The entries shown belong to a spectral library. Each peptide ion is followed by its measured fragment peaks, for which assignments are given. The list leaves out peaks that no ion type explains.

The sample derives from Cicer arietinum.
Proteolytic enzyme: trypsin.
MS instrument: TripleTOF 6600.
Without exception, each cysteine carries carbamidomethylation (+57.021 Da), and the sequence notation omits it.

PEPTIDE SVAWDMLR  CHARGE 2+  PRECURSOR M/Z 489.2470
159.112 0.34 [a2], 175.116 0.06 [y1], 187.108 0.25 [b2],
419.240 0.16 [y3], 534.265 0.19 [y4], 720.349 0.25 [y5],
791.387 1.00 [y6]
Probability: 0.99

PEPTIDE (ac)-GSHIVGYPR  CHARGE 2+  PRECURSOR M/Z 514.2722
110.071 0.19 [H immonium], 136.074 0.05 [Y immonium], 175.121 0.04 [y1],
225.098 0.04 [int(SH)], 255.143 0.13 [y2-NH3], 272.171 0.08 [y2],
296.136 0.19 [a3], 306.119 0.15 [b3-H2O], 324.131 0.66 [b3],
419.202 0.05 [b4-H2O], 421.240 0.08 [y7²⁺], 435.235 0.08 [y3],
437.215 0.48 [b4], 464.755 0.07 [y8²⁺], 492.255 0.41 [y4],
505.263 0.05 [p-H2O²⁺], 536.279 0.11 [b5], 591.324 1.00 [y5],
593.304 0.04 [b6], 704.406 0.78 [y6], 756.361 0.05 [b7],
841.466 0.04 [y7]
Probability: 0.90

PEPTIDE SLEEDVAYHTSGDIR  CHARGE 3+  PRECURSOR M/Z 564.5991
136.077 0.08 [Y immonium], 173.128 1.00 [a2], 175.122 0.05 [y1],
201.123 0.31 [b2], 235.107 0.05 [int(AY)], 288.204 0.67 [y2],
330.164 0.05 [b3], 393.198 0.08 [y7²⁺], 473.211 0.05 [int(AYHT)],
547.276 0.13 [y5], 559.783 0.13 [y10²⁺], 617.300 0.08 [y11²⁺],
737.825 0.02 [y13-NH3²⁺], 785.387 0.21 [y7], 948.444 0.16 [y8],
1019.501 0.10 [y9], 1362.620 0.26 [y12], 1473.644 0.10 [y13-H2O],
1491.675 0.31 [y13]
Probability: 0.99